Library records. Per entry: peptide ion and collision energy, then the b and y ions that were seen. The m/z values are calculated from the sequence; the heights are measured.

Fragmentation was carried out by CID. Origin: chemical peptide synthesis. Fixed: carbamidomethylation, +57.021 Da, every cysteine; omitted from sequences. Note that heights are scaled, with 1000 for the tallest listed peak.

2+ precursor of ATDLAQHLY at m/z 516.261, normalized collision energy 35
173.092, int 138 = b2
182.081, int 265 = y1
288.119, int 242 = b3
295.165, int 102 = y2
369.182, int 41 = b7²⁺
401.203, int 440 = b4
425.725, int 182 = b8²⁺
430.219, int 136 = y7²⁺
432.224, int 406 = y3
472.240, int 470 = b5
480.743, int 173 = y8²⁺
560.283, int 581 = y4
600.299, int 188 = b6
631.320, int 1000 = y5
737.358, int 162 = b7
744.404, int 307 = y6
850.442, int 838 = b8
859.431, int 815 = y7
960.479, int 10 = y8

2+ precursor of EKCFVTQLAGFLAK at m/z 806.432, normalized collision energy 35
258.145, int 33 = b2
331.234, int 86 = y3
360.226, int 3 = y7²⁺
418.175, int 122 = b3
424.255, int 1 = y8²⁺
447.213, int 4 = b7²⁺
478.302, int 70 = y4
503.755, int 14 = b8²⁺
524.313, int 3 = y10²⁺
535.324, int 321 = y5
539.273, int 4 = b9²⁺
565.244, int 66 = b4
597.848, int 5 = y11²⁺
606.361, int 297 = y6
641.318, int 18 = b11²⁺
664.312, int 121 = b5
677.863, int 42 = y12²⁺
697.860, int 5 = b12²⁺
719.445, int 281 = y7
733.379, int 23 = b13²⁺
741.911, int 200 = y13²⁺
765.360, int 52 = b6
847.504, int 176 = y8
893.419, int 54 = b7
948.551, int 1000 = y9
1006.503, int 73 = b8
1047.620, int 413 = y10
1077.540, int 111 = b9
1134.561, int 22 = b10
1194.688, int 401 = y11
1281.630, int 81 = b11
1354.719, int 441 = y12
1394.714, int 67 = b12
1465.751, int 59 = b13
1482.814, int 3 = y13

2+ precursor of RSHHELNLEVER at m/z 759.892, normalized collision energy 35
244.140, int 70 = b2
304.162, int 41 = y2
380.203, int 25 = y6²⁺
380.696, int 25 = b6²⁺
381.199, int 105 = b3
403.230, int 616 = y3
437.718, int 226 = b7²⁺
494.260, int 167 = b8²⁺
501.267, int 97 = y8²⁺
518.258, int 316 = b4
532.273, int 83 = y4
558.781, int 578 = b9²⁺
569.796, int 171 = y9²⁺
608.315, int 217 = b10²⁺
638.326, int 242 = y10²⁺
645.357, int 159 = y5
647.301, int 685 = b5
672.836, int 337 = b11²⁺
681.842, int 289 = y11²⁺
872.484, int 864 = y7
874.428, int 230 = b7
987.512, int 154 = b8
1001.526, int 341 = y8
1116.554, int 829 = b9
1138.585, int 465 = y9
1215.623, int 157 = b10
1275.644, int 454 = y10
1344.666, int 1000 = b11
1362.676, int 474 = y11

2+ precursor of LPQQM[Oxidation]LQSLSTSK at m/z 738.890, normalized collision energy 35
211.144, int 3 = b2
234.145, int 28 = y2
335.193, int 56 = y3
339.203, int 15 = b3
422.225, int 166 = y4
432.245, int 6 = y8²⁺
467.261, int 39 = b4
505.763, int 10 = y9²⁺
535.309, int 60 = y5
614.297, int 64 = b5
622.341, int 233 = y6
633.822, int 107 = y11²⁺
682.348, int 1000 = y12²⁺
727.381, int 34 = b6
750.399, int 105 = y7
855.439, int 69 = b7
863.483, int 154 = y8
942.471, int 29 = b8
1010.519, int 122 = y9
1055.555, int 52 = b9
1138.577, int 129 = y10
1142.587, int 19 = b10
1243.635, int 11 = b11
1266.636, int 81 = y11
1330.667, int 7 = b12
1363.689, int 3 = y12

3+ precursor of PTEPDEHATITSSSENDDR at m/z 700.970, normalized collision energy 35
199.108, int 15 = b2
203.090, int 9 = y3²⁺
260.112, int 2 = y4²⁺
290.146, int 368 = y2
328.150, int 195 = b3
368.149, int 29 = y6²⁺
403.669, int 284 = b7²⁺
405.173, int 70 = y3
425.203, int 65 = b4
439.188, int 283 = b8²⁺
455.181, int 80 = y8²⁺
489.712, int 527 = b9²⁺
505.705, int 85 = y9²⁺
519.216, int 227 = y4
540.230, int 239 = b5
546.254, int 321 = b10²⁺
562.247, int 72 = y10²⁺
596.778, int 273 = b11²⁺
612.771, int 60 = y11²⁺
640.294, int 242 = b12²⁺
648.258, int 375 = y5
648.289, int 375 = y12²⁺
669.273, int 423 = b6
716.819, int 93 = y13²⁺
727.326, int 64 = b14²⁺
735.290, int 537 = y6
781.340, int 344 = y14²⁺
791.847, int 128 = b15²⁺
806.332, int 101 = b7
822.322, int 557 = y7
838.853, int 19 = y15²⁺
848.868, int 83 = b16²⁺
877.369, int 107 = b8
887.380, int 1000 = y16²⁺
906.382, int 514 = b17²⁺
909.354, int 667 = y8
951.901, int 434 = y17²⁺
963.895, int 216 = b18²⁺
978.416, int 115 = b9
1002.425, int 359 = y18²⁺
1010.402, int 893 = y9
1091.500, int 186 = b10
1123.486, int 189 = y10
1192.548, int 37 = b11
1224.534, int 268 = y11
1279.580, int 21 = b12
1295.571, int 60 = y12
1366.612, int 6 = b13
1432.630, int 6 = y13
1453.644, int 5 = b14
1696.730, int 6 = b16

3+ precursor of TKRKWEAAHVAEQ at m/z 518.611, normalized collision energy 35
147.076, int 22 = y1
230.150, int 4 = b2
276.119, int 41 = y2
292.145, int 1 = y5²⁺
347.156, int 30 = y3
350.716, int 21 = b5²⁺
363.182, int 1 = y7²⁺
386.251, int 10 = b3
415.238, int 67 = b6²⁺
446.225, int 50 = y4
450.756, int 20 = b7²⁺
486.275, int 61 = b8²⁺
514.346, int 6 = b4
554.804, int 238 = b9²⁺
583.283, int 16 = y5
584.791, int 5 = y10²⁺
604.338, int 346 = b10²⁺
639.857, int 582 = b11²⁺
654.321, int 35 = y6
662.841, int 26 = y11²⁺
700.425, int 6 = b5
704.378, int 1000 = b12²⁺
725.358, int 26 = y7
829.468, int 6 = b6
854.400, int 7 = y8
900.505, int 7 = b7
971.542, int 8 = b8
1040.480, int 3 = y9
1108.601, int 1 = b9
1168.575, int 1 = y10

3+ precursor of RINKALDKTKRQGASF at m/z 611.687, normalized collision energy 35
253.118, int 54 = y2
270.192, int 10 = b2
292.187, int 22 = b5²⁺
348.729, int 26 = b6²⁺
381.177, int 8 = y4
384.235, int 39 = b3
397.219, int 33 = y7²⁺
406.243, int 107 = b7²⁺
447.743, int 150 = y8²⁺
470.290, int 393 = b8²⁺
509.235, int 46 = y5
511.791, int 907 = y9²⁺
512.330, int 678 = b4
520.814, int 104 = b9²⁺
569.304, int 85 = y10²⁺
583.367, int 70 = b5
584.862, int 217 = b10²⁺
625.846, int 22 = y11²⁺
661.365, int 75 = y12²⁺
662.912, int 157 = b11²⁺
665.337, int 187 = y6
696.452, int 137 = b6
725.412, int 9 = y13²⁺
726.942, int 73 = b12²⁺
755.452, int 35 = b13²⁺
782.434, int 69 = y14²⁺
790.971, int 230 = b14²⁺
793.432, int 243 = y7
811.478, int 1000 = b7
834.487, int 74 = b15²⁺
838.976, int 83 = y15²⁺
894.479, int 369 = y8
939.573, int 92 = b8
1022.574, int 90 = y9
1040.621, int 4 = b9
1137.601, int 31 = y10
1168.716, int 3 = b10
1250.685, int 12 = y11
1321.722, int 6 = y12

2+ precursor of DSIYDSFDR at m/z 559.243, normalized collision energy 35
175.119, int 40 = y1
203.066, int 35 = b2
290.146, int 30 = y2
316.150, int 137 = b3
320.140, int 5 = y5²⁺
401.672, int 34 = y6²⁺
437.214, int 86 = y3
458.214, int 180 = y7²⁺
479.214, int 166 = b4
501.730, int 49 = y8²⁺
524.246, int 184 = y4
594.241, int 74 = b5
639.273, int 424 = y5
681.273, int 34 = b6
802.337, int 1000 = y6
828.341, int 21 = b7
915.421, int 136 = y7
943.368, int 22 = b8
1002.453, int 3 = y8

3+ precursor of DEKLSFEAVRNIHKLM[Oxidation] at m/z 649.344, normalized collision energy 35
187.090, int 2 = b3²⁺
204.120, int 1 = y3²⁺
245.077, int 22 = b2
279.137, int 57 = y2
287.148, int 3 = b5²⁺
329.191, int 7 = y5²⁺
373.172, int 30 = b3
386.213, int 3 = y6²⁺
407.232, int 70 = y3
425.203, int 6 = b7²⁺
460.722, int 9 = b8²⁺
464.263, int 15 = y7²⁺
486.256, int 151 = b4
510.256, int 13 = b9²⁺
513.797, int 37 = y8²⁺
544.291, int 81 = y4
549.316, int 121 = y9²⁺
573.288, int 60 = b5
588.306, int 65 = b10²⁺
613.837, int 47 = y10²⁺
645.328, int 1 = b11²⁺
657.375, int 14 = y5
687.372, int 185 = y11²⁺
701.870, int 25 = b12²⁺
720.356, int 22 = b6
730.888, int 1000 = y12²⁺
770.399, int 129 = b13²⁺
771.418, int 52 = y6
787.430, int 996 = y13²⁺
834.447, int 178 = b14²⁺
849.399, int 37 = b7
851.477, int 210 = y14²⁺
890.989, int 168 = b15²⁺
915.998, int 9 = y15²⁺
920.436, int 9 = b8
927.519, int 12 = y7
1019.504, int 13 = b9
1026.588, int 8 = y8
1097.625, int 4 = y9
1175.605, int 1 = b10
1226.667, int 2 = y10
1402.733, int 5 = b12
1539.791, int 1 = b13

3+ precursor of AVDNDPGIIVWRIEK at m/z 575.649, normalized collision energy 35
171.113, int 143 = b2
195.123, int 1 = y3²⁺
273.174, int 4 = y4²⁺
276.155, int 6 = y2
286.140, int 73 = b3
366.214, int 11 = y5²⁺
400.183, int 26 = b4
415.748, int 8 = y6²⁺
472.290, int 37 = y7²⁺
515.210, int 93 = b5
528.832, int 8 = y8²⁺
545.341, int 17 = y4
557.343, int 51 = y9²⁺
605.869, int 1000 = y10²⁺
612.262, int 3 = b6
663.382, int 287 = y11²⁺
668.854, int 3 = b12²⁺
720.404, int 722 = y12²⁺
725.396, int 13 = b13²⁺
731.420, int 11 = y5
782.368, int 16 = b8
789.917, int 17 = b14²⁺
827.452, int 88 = y14²⁺
830.488, int 7 = y6
895.452, int 11 = b9
943.572, int 9 = y7
994.520, int 2 = b10
1180.600, int 2 = b11
1210.731, int 1 = y10